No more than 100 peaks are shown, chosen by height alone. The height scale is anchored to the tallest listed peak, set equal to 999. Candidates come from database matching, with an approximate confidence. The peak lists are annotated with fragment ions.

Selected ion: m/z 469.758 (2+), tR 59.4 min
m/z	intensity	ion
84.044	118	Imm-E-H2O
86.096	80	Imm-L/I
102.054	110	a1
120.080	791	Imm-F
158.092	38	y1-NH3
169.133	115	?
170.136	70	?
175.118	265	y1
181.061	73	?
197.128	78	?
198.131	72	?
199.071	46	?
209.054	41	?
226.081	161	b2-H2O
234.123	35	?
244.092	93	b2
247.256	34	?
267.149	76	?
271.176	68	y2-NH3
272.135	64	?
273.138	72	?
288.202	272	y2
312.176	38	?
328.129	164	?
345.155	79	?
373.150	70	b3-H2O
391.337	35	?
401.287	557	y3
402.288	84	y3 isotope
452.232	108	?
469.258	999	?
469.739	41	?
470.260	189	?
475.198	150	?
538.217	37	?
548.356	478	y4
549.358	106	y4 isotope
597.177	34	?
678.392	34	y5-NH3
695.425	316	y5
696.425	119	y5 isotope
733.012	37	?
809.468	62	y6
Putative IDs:
1. ENFFLLR, probability 99%
PTMs: none
Molecular formula: C45H67N11O11
Theoretical neutral mass: 937.5022 Da
Explained intensity: 59%
Backbone bonds with an ion: 6 of 6
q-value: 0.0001

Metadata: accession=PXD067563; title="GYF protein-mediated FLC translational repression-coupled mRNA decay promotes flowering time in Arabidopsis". Organism(s): Arabidopsis thaliana. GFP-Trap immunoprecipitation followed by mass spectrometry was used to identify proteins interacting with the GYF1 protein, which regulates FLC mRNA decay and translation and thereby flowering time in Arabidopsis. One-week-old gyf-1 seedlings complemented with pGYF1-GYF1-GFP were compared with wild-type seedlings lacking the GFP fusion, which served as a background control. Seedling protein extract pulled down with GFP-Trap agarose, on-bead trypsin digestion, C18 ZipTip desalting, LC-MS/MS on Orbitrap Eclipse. Experimental condition: material: seedlings; time: 1 week old; genotype: wild type; treatment: GFP-Trap pull-down; extract: GFP-Trap immunoprecipitate, on-bead digest. Enzymatic digestion was performed using trypsin. Acquisition details: instrument Orbitrap Eclipse, fragmentation HCD.